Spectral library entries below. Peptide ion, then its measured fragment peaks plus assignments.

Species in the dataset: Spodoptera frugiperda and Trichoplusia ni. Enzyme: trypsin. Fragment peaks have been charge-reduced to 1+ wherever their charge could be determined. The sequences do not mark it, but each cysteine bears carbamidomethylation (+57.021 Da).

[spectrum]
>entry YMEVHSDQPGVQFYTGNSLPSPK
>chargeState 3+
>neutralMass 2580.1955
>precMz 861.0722
                  m/z    Relative intensity            assignment
-----------------------------------------------------------------
              120.081                   194            immonium F
              136.076                   368            immonium Y
              138.782                    36
              142.383                    30
              155.082                    68           internal PG
              169.098                    34
              175.119                    56
              199.144                    36
              204.166                    33
              219.113                    73
              226.156                   156               y2-H2O+
              244.166                   496                   y2+
              248.138                    47
              254.151                   139          internal PGV
              267.117                    88                   a2+
              278.114                   246
              283.147                    39        internal FY-CO
              311.139                    46           internal FY
              331.198                    76                   y3+
              382.211                    73         internal QPGV
              385.047                    43
              410.239                   249               y4-H2O+
              424.157                    62                   b3+
              428.251                   940                   y4+
              439.199                    47          internal QFY
              441.178                    51
              468.184                    68         internal HSDQ
              481.244                   278
              517.908                    47
              541.333                    72                   y5+
              567.246                    87
              572.741                   175                 b10++
              608.281                    75
              622.784                    65
              628.366                    69                   y6+
              632.276                    53
              660.283                   168                   b5+
              696.300                    51
              799.432                   539                   y8+
              805.396                    50
              823.885                    64
              900.481                   746                   y9+
              990.401                   999                   b8+
             1023.474                    50
             1038.510                   143
             1063.546                   776                  y10+
             1069.580                   138
             1080.385                   136
             1110.562                    55
             1144.472                   583                  b10+
             1167.549                   215
             1193.441                    54
             1207.627                   612
             1210.603                   630                  y11+
             1212.600                    68
             1215.561                   166
             1243.556                   500
             1281.655                    54
             1321.638                   155              y12-NH3+
             1338.668                   299                  y12+
             1349.247                    53
             1371.603                   173                  b12+
             1476.735                    46
             1676.758                   416
Certainty: 0.99